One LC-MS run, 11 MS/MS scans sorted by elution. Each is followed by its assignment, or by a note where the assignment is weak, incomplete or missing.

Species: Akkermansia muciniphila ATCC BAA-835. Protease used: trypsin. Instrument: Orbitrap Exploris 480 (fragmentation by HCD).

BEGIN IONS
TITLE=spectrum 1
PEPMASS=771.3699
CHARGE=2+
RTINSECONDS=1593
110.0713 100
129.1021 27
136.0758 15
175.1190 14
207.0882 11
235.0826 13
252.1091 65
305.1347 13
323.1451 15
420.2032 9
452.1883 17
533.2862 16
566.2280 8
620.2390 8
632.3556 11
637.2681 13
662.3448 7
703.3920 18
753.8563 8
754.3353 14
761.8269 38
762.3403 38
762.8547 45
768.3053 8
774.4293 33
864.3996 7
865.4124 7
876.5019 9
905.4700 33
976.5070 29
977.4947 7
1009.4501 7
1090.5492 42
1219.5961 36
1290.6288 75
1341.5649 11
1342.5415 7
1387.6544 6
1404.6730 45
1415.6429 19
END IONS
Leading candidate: HNAENAMAAVLAC(+71.04)R
Match confidence: fair, 75%
Other candidates: none found
Precursor neutral mass: 1540.725 Da
Fragment ions: 110.0713: immonium H | 1290.6288: y12 | 252.1091: b2 | 762.8547: precursor-17^2 | 1404.6730: y13 | 1090.5492: y10 | 1219.5961: y11 | 905.4700: y8 | 774.4293: y7 | 976.5070: y9 | 703.3920: y6 | 452.1883: b4 | 533.2862: y4 | 323.1451: b3 | 175.1190: y1 | 637.2681: b6 | 305.1347: b3-18 | 235.0826: b2-17 | 632.3556: y5 | 420.2032: y3 | 566.2280: b5 | 768.3053: b7 | 620.2390: b6-17 | 1009.4501: b10 | 1387.6544: y13-17

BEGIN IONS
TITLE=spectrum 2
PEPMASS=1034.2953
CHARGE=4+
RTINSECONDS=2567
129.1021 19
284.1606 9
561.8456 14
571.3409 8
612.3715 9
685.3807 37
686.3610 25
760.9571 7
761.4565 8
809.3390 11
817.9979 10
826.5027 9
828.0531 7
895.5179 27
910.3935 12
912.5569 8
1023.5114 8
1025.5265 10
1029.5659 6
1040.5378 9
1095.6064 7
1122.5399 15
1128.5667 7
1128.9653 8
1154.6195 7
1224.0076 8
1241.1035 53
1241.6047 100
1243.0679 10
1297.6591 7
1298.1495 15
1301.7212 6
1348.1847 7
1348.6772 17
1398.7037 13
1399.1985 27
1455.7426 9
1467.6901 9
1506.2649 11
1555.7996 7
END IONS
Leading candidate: RMAVLNPLKVTITTLPENAEEMAEVLNNPEKPEEGVR picked at isotope +2
Match confidence: tentative, 60%
Other candidates: none found
Precursor neutral mass: 4133.152 Da (M+2 peak)
Fragment ions: 685.3807: b6 | 895.5179: b8 | 561.8456: b10^2 | 817.9979: b15-17^2 | 612.3715: b11^2 | 826.5027: b15^2 | 1040.5378: y9 | 761.4565: b14-17^2 | 1023.5114: y9-17 | 571.3409: b5 | 760.9571: b14-18^2

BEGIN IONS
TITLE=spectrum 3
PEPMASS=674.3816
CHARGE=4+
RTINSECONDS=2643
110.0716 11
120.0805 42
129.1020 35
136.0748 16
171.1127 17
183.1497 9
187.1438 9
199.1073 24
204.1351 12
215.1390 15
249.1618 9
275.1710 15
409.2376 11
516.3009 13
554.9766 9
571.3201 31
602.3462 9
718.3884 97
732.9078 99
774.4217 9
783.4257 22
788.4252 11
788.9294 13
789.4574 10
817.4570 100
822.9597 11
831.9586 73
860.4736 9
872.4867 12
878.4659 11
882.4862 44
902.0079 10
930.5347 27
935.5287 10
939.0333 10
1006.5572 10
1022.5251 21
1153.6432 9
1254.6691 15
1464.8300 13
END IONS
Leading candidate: KGTGGGLFVITPTPITFKEFVEVAGK picked at isotope +1
Match confidence: firm, 99%
Other candidates: none found
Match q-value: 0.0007
Precursor neutral mass: 2693.497 Da (M+1 peak)
Fragment ions: 817.4570: b9 | 732.9078: y13^2 | 718.3884: b8 | 831.9586: y15^2 | 882.4862: y16^2 | 120.0805: immonium F | 129.1020: y1-18 | 571.3201: b7 | 930.5347: b10 | 199.1073: internal-TP | 783.4257: y14^2 | 171.1127: internal-GL | 275.1710: y3 | 1254.6691: y11 | 215.1390: internal-IT | 1464.8300: y13 | 516.3009: b11^2 | 204.1351: y2 | 878.4659: y8 | 409.2376: b9^2 | 822.9597: y15-18^2 | 939.0333: y17^2 | 1006.5572: y9 | 789.4574: a9 | 554.9766: y15^3 | 1153.6432: y10 | 602.3462: y6 | 774.4217: y14-18^2 | 187.1438: internal-IT-28

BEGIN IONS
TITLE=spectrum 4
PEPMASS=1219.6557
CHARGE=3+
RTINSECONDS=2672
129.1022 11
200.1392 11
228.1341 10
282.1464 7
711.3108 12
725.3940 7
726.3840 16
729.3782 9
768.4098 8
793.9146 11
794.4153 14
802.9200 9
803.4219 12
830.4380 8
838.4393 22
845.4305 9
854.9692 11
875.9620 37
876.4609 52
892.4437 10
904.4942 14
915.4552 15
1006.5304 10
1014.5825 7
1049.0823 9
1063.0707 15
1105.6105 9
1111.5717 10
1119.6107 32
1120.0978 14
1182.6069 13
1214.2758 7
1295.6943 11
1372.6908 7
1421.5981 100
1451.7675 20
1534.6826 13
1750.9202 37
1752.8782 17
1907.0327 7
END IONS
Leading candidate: AVGSLETAYKPFLASSALVPTTPTAFQNELKTFR picked at isotope +1
Match confidence: tentative, 60%
Other candidates: none found
Precursor neutral mass: 3655.945 Da (M+1 peak)
Fragment ions: 876.4609: y15^2 13C | 875.9620: y15^2 | 1750.9202: y15 | 838.4393: b17-18^2 | 1451.7675: y12 | 726.3840: y12^2 | 803.4219: b16-17^2 | 200.1392: a3 | 892.4437: b9 | 228.1341: b3 | 729.3782: b8 | 802.9200: b16-18^2 | 768.4098: b15^2

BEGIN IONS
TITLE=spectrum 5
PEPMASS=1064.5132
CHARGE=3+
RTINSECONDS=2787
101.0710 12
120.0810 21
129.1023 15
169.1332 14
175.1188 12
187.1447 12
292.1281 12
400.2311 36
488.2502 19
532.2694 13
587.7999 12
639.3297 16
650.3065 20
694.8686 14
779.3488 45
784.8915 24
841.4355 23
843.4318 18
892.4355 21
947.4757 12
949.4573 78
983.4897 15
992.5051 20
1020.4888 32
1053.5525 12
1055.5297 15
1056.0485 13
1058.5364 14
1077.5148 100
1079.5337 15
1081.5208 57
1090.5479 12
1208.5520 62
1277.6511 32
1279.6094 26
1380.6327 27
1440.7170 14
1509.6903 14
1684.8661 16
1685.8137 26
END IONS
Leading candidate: TLNPRDPESAPVYQLETAMGAGIECFPGAR picked at isotope +1
Match confidence: good, 90%
Other candidates: none found
Precursor neutral mass: 3190.518 Da (M+1 peak)
Fragment ions: 1077.5148: y11 | 949.4573: y9 | 1208.5520: y12 | 1081.5208: b10 | 779.3488: y7 | 400.2311: y4 | 1277.6511: b12 | 1020.4888: y10 | 1380.6327: y14 | 1279.6094: y13 | 784.8915: b14^2 | 841.4355: b15^2 | 892.4355: y8 | 120.0810: immonium F | 650.3065: y6 | 488.2502: internal-PVYQ | 639.3297: b12^2 | 983.4897: b18-17^2 | 1440.7170: b13 | 1509.6903: y15 | 532.2694: b10-18^2 | 292.1281: internal-YQ | 175.1188: y1 | 187.1447: a2 | 101.0710: immonium Q | 947.4757: b17-18^2

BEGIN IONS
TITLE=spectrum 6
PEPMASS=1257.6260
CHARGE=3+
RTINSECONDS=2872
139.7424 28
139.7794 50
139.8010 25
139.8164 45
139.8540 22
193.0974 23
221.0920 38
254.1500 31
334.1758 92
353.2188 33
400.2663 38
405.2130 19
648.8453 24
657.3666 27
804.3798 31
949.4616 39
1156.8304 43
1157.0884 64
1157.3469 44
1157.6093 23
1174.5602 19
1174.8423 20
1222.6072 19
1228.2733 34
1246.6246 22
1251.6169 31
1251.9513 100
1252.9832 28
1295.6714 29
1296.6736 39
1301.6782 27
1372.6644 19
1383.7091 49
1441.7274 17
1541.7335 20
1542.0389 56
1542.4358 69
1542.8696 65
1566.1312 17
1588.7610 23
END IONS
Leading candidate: ELPGVVPFTSDGPNDWMIKN(+0.98)GTLPGVVPAMNFGGGAK
Match confidence: tentative, 45%
Other candidates: ELPGVVPFTSDGPN(+0.98)DWMIKNGTLPGVVPAMNFGGGAK - speculative, 5%
Positional isomers that this scan does not fully resolve.
Precursor neutral mass: 3769.856 Da
Fragment ions, taking the likeliest candidate: 1251.9513: precursor-17^3 | 949.4616: y10 | 1251.6169: precursor-18^3 | 1301.6782: y14 | 1588.7610: y31^2 | 1372.6644: y27^2

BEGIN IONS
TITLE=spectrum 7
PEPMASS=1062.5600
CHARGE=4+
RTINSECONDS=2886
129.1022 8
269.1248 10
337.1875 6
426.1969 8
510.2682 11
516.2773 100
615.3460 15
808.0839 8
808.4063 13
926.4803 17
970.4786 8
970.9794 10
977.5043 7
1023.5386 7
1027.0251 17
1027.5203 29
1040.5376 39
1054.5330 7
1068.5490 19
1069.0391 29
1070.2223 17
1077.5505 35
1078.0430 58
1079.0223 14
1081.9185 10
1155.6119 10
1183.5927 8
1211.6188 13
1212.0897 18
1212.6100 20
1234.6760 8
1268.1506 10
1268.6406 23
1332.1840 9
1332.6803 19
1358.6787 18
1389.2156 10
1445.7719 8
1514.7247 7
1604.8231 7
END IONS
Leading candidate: YNDRPWVGIQFHPESILTPNGLQLLGNFPDNVVPSGQK
Match confidence: good, 90%
Other candidates: none found
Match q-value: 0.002
Precursor neutral mass: 4246.211 Da
Fragment ions: 516.2773: y5 | 1078.0430: b18^2 13C | 1040.5376: y10 | 1077.5505: b18^2 | 1069.0391: b18-17^2 | 1027.5203: b17^2 13C | 1212.6100: b10-17 | 1068.5490: b18-18^2 | 1332.6803: b23^2 13C | 1358.6787: y13 | 1027.0251: b17^2 | 926.4803: y9-17 | 615.3460: y6 | 1211.6188: b21^2 | 510.2682: internal-PNGLQ | 970.9794: b16^2 13C | 1268.1506: b22^2 | 269.1248: internal-PNG | 1332.1840: b23^2 | 129.1022: y1-18 | 808.0839: b21^3 | 970.4786: b16^2

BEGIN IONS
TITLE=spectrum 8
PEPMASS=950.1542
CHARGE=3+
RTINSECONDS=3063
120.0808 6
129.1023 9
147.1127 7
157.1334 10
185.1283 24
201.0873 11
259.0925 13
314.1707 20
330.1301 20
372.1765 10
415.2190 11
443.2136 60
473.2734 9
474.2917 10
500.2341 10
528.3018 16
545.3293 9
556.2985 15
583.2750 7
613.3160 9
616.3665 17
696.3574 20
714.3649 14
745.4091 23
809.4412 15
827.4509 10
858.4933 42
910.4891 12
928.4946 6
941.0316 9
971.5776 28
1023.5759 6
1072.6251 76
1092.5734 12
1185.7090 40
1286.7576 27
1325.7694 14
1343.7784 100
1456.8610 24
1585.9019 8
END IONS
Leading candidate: DLAEFDKAGYFVTAVQPFDLFPQTK picked at isotope +1
Match confidence: tentative, 45%
Other candidates: none found
Precursor neutral mass: 2847.441 Da (M+1 peak)
Fragment ions: 1092.5734: y9 | 129.1023: y1-18 | 473.2734: y4 | 147.1127: y1 | 120.0808: immonium F

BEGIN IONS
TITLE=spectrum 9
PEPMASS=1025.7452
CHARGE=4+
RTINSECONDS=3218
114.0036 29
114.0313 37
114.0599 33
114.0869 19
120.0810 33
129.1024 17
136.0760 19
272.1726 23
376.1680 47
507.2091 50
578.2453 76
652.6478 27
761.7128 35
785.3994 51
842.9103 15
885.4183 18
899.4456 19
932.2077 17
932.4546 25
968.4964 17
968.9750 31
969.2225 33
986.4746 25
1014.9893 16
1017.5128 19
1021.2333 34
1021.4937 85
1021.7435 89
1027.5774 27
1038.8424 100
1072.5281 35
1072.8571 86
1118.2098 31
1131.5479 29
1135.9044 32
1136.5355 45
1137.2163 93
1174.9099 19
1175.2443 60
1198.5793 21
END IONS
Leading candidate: (+26.02)-CVFMAIGHTPNTSFLGDLVDRDDAGYIIRETGMMATR
Match confidence: tentative, 40%
Other candidates: none found
Precursor neutral mass: 4098.952 Da
Fragment ions: 1038.8424: y28^3 | 1137.2163: y31^3 | 1021.7435: precursor-17^4 13C | 1072.8571: y29^3 13C | 1021.4937: precursor-17^4 | 578.2453: b5 | 1175.2443: y32^3 13C | 785.3994: y14^2 | 507.2091: b4 | 376.1680: b3 | 761.7128: y20^3 | 1072.5281: y29^3 | 1021.2333: precursor-18^4 | 120.0810: immonium F | 1118.2098: y30^3 | 652.6478: y17^3 | 986.4746: b9 | 1198.5793: y33^3 | 1174.9099: y32^3 | 136.0760: immonium Y | 885.4183: b8 | 842.9103: y15^2

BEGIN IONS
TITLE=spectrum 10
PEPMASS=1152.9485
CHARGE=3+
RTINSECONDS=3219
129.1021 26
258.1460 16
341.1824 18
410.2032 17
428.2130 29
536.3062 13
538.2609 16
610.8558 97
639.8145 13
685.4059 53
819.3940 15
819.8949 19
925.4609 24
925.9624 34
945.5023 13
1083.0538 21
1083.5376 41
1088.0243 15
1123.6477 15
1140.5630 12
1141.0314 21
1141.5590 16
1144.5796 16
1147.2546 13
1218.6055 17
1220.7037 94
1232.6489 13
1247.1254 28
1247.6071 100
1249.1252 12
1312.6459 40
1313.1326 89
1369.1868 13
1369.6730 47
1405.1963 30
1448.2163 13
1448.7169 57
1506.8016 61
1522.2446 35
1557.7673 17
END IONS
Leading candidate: GVTTSPWSAAQLAGHLVC(+71.04)GTDLPPDLLPAALWK
Match confidence: speculative, 30%
Other candidates: none found
Precursor neutral mass: 3455.824 Da
Fragment ions: 610.8558: y11^2 | 1220.7037: y11 | 685.4059: y6 | 925.9624: b18^2 | 428.2130: b5-18 | 129.1021: a2 | 341.1824: b4-18 | 258.1460: b3 | 1123.6477: y10 | 536.3062: internal-PPDLL | 1147.2546: precursor-17^3

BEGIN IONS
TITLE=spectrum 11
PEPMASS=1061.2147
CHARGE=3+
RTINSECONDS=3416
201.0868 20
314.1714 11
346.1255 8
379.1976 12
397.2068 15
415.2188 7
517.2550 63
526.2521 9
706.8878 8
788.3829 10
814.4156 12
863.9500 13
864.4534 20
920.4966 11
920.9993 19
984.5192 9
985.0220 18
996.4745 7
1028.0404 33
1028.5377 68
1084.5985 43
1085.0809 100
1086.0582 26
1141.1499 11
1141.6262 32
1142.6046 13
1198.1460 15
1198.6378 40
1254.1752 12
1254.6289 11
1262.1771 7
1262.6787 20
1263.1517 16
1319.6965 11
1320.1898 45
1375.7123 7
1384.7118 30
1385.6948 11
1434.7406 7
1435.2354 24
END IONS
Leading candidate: EALTEDQNILSQIAQDLIAIVDRDPAC(+71.04)R
Match confidence: fair, 70%
Other candidates: none found
Precursor neutral mass: 3180.622 Da
Fragment ions: 1028.5377: y18^2 13C | 517.2550: y4 | 1198.6378: y21^2 13C | 1028.0404: y18^2 | 864.4534: y15^2 13C | 201.0868: b2 | 1262.6787: y22^2 13C | 920.9993: y16^2 13C | 985.0220: y17^2 13C | 397.2068: b4-18 | 1198.1460: y21^2 | 863.9500: y15^2 | 314.1714: b3 | 1319.6965: y23^2 | 920.4966: y16^2 | 788.3829: y6 | 984.5192: y17^2 | 526.2521: b5-18 | 346.1255: internal-TED | 706.8878: y12^2 | 1375.7123: y24-17^2 | 1262.1771: y22^2 | 996.4745: b9-18 | 415.2188: b4 | 1434.7406: y25^2